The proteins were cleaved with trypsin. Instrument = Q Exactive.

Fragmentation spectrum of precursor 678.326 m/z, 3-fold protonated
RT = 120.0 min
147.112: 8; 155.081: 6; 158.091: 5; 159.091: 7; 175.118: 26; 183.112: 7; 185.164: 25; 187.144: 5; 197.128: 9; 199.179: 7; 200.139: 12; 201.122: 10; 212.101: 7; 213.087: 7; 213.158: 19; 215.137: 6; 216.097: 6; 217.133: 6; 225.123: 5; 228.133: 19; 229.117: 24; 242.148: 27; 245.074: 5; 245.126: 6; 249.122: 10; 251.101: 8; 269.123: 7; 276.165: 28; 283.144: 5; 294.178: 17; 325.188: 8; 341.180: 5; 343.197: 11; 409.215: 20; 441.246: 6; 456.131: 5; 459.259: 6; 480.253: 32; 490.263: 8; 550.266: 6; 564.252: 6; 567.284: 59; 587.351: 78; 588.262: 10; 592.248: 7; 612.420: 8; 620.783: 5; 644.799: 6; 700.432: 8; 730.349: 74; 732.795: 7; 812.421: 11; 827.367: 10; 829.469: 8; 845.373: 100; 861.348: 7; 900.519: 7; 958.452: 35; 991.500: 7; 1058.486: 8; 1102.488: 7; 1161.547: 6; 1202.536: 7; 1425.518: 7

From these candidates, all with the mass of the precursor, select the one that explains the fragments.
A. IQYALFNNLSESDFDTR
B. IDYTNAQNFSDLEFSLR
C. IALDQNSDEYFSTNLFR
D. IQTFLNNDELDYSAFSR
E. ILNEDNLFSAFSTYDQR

D, which is IQTFLNNDELDYSAFSR. How many b and y ions match? 3 for A, 2 for B, 1 for C, 11 for D and 2 for E.

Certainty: very high
Fragment ions:
| m/z | ion |
|---|---|
| 158.091 | y1-NH3 |
| 175.118 | y1 |
| 200.139 | internal LN-CO |
| 201.122 | internal LD-CO |
| 225.123 | b2-NH3 |
| 228.133 | internal LN |
| 229.117 | internal LD |
| 242.148 | b2 |
| 245.074 | internal DE |
| 245.126 | y2-NH3 |
| 249.122 | internal TF |
| 251.101 | internal YS |
| 325.188 | b3-H2O |
| 343.197 | b3 |
| 409.215 | y3 |
| 480.253 | y4 |
| 490.263 | b4 |
| 550.266 | y5-NH3 |
| 567.284 | y5 |
| 730.349 | y6 |
| 827.367 | y7-H2O |
| 845.373 | y7 |
| 958.452 | y8 |
| 1058.486 | b9-NH3 |
| 1202.536 | y10 |